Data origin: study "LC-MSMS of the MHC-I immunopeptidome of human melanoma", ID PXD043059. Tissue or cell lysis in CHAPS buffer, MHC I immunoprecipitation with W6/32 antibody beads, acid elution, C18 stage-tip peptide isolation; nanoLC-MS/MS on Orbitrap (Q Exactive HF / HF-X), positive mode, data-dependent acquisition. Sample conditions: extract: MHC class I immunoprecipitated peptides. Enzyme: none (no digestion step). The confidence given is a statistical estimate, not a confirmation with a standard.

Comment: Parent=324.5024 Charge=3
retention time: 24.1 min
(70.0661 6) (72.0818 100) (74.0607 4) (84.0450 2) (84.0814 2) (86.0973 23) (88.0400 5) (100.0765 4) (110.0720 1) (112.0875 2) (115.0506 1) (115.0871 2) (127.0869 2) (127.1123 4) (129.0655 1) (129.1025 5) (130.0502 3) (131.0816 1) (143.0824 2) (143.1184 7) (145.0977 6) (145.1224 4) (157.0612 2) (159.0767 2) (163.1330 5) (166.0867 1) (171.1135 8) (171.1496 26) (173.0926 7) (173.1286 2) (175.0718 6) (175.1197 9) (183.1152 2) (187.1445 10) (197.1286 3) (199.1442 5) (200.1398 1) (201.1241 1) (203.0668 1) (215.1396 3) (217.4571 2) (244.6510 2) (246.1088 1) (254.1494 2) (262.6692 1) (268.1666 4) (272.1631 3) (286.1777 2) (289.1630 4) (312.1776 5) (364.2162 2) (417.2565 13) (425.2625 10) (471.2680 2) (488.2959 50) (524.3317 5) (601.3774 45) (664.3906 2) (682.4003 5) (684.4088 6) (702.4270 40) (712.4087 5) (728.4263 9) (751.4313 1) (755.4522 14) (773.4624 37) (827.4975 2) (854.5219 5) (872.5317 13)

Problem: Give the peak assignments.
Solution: 175.1197 = y1, 312.1776 = y2, 425.2625 = y3, 524.3317 = y4, 262.6692 = y4++, 682.4003 = y6, 203.0668 = b2, 664.3906 = y6-H2O, 88.0400 = a1, 175.0718 = a2, 246.1088 = internal SGT, 72.0818 = imm V, 74.0607 = imm T, 86.0973 = imm L/I, 110.0720 = imm H, 112.0875 = imm R-NH3

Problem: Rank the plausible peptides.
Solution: DSSGTVLHR
Confidence: confident, 99%
Looks chimeric with: VVATIAKNR (3+), giving 199.1442 = b2, 289.1630 = y2, 417.2565 = y3, 488.2959 = y4, 601.3774 = y5, 702.4270 = y6, 773.4624 = y7, 872.5317 = y8